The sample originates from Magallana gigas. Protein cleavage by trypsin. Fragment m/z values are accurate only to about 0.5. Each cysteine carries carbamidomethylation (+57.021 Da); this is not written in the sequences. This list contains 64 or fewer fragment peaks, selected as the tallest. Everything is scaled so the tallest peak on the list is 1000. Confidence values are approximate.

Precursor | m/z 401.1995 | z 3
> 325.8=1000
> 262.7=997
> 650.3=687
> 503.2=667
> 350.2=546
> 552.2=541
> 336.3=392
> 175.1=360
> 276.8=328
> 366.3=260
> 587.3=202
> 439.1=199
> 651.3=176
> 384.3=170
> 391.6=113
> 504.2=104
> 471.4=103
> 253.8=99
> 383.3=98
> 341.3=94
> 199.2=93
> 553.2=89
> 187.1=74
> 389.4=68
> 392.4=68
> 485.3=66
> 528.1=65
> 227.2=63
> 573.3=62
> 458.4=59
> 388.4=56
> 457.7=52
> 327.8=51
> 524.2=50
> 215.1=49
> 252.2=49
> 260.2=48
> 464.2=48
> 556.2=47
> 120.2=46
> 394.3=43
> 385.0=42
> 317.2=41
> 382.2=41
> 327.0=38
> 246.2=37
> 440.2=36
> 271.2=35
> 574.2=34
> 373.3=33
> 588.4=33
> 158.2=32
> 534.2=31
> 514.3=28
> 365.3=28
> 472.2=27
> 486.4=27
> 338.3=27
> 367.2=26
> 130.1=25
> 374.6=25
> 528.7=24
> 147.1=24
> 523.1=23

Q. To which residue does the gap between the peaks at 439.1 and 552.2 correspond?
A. A residue mass of 113.1, that of leucine or isoleucine (L/I), matches the observed gap of 113.1.

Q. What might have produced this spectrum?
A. GHDEIFDQLK
Confidence in the match: secure

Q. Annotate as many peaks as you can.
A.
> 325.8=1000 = y5^2
> 262.7=997 = none
> 650.3=687 = y5
> 503.2=667 = y4
> 350.2=546 = b6^2
> 552.2=541 = b5
> 336.3=392 = none
> 175.1=360 = none
> 276.8=328 = b5^2
> 366.3=260 = none
> 587.3=202 = none
> 439.1=199 = b4
> 651.3=176 = y5 M+1
> 384.3=170 = none
> 391.6=113 = none
> 504.2=104 = none
> 471.4=103 = none
> 253.8=99 = none
> 383.3=98 = none
> 341.3=94 = b6-H2O^2
> 199.2=93 = none
> 553.2=89 = b5 M+1
> 187.1=74 = none
> 389.4=68 = none
> 392.4=68 = none
> 485.3=66 = none
> 528.1=65 = none
> 227.2=63 = none
> 573.3=62 = none
> 458.4=59 = none
> 388.4=56 = y3
> 457.7=52 = none
> 327.8=51 = none
> 524.2=50 = none
> 215.1=49 = none
> 252.2=49 = none
> 260.2=48 = y2
> 464.2=48 = none
> 556.2=47 = none
> 120.2=46 = imm. F
> 394.3=43 = none
> 385.0=42 = none
> 317.2=41 = none
> 382.2=41 = none
> 327.0=38 = none
> 246.2=37 = none
> 440.2=36 = b4 M+1
> 271.2=35 = none
> 574.2=34 = none
> 373.3=33 = none
> 588.4=33 = none
> 158.2=32 = none
> 534.2=31 = none
> 514.3=28 = none
> 365.3=28 = none
> 472.2=27 = none
> 486.4=27 = none
> 338.3=27 = none
> 367.2=26 = none
> 130.1=25 = none
> 374.6=25 = none
> 528.7=24 = none
> 147.1=24 = y1
> 523.1=23 = none

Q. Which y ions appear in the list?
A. y1, y2, y3, y4 and y5.

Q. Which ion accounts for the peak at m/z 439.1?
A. m/z 439.1 is b4: the first 4 residues (GHDE), charge 1+.

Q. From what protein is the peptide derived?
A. Dynamin-like GTPase OPA1, mitochondrial (CGI_10012557, K1QAA1), residues 725 to 734 (other genes whose proteins hold it: 4).

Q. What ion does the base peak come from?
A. Identity of m/z 325.8: y5^2 - the last 5 residues (FDQLK), charge 2+.